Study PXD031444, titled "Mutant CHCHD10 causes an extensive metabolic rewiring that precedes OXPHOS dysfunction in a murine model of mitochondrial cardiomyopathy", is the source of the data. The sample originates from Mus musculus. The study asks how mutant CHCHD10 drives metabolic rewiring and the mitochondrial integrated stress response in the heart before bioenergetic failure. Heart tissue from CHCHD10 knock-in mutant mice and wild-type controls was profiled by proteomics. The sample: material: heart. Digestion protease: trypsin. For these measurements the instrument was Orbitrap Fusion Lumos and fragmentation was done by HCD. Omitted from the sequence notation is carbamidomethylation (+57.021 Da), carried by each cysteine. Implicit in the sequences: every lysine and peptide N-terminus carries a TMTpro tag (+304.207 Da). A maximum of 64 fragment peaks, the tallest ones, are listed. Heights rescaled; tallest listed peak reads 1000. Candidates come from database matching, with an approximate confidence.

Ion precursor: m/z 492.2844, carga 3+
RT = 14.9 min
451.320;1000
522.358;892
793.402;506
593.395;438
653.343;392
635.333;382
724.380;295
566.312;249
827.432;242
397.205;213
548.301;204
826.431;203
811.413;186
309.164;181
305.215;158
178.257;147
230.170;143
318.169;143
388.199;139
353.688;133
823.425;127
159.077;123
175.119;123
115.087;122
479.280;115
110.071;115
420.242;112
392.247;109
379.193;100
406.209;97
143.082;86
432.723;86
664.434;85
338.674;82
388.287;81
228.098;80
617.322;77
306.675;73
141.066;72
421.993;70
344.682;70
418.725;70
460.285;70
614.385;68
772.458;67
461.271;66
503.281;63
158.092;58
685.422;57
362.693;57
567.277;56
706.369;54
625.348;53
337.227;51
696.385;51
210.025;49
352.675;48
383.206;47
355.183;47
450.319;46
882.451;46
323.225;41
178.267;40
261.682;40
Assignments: {"AA-CO internal": 115.09, "SA-H2O internal": 141.07, "AA internal": 143.08, "SA internal": 159.08, "y2++": 261.68, "intact tag": 305.22, "b1": 392.25, "y1": 451.32, "b2-H2O": 461.27, "b2": 479.28, "y2": 522.36, "b3-H2O": 548.30, "b3": 566.31, "y3": 593.40, "a4": 625.35, "b4-H2O": 635.33, "b4": 653.34, "y4": 664.43, "a5": 696.39, "b5-H2O": 706.37, "b5": 724.38, "b6-H2O": 793.40, "b6": 811.41, "b7": 882.45}
First choice: SSSSASAAAK, 0.99
Mods: only the fixed ones
Protein match: Hydroxyacyl-coenzyme A dehydrogenase, mitochondrial (Hadh, Q61425)
Species: Mus musculus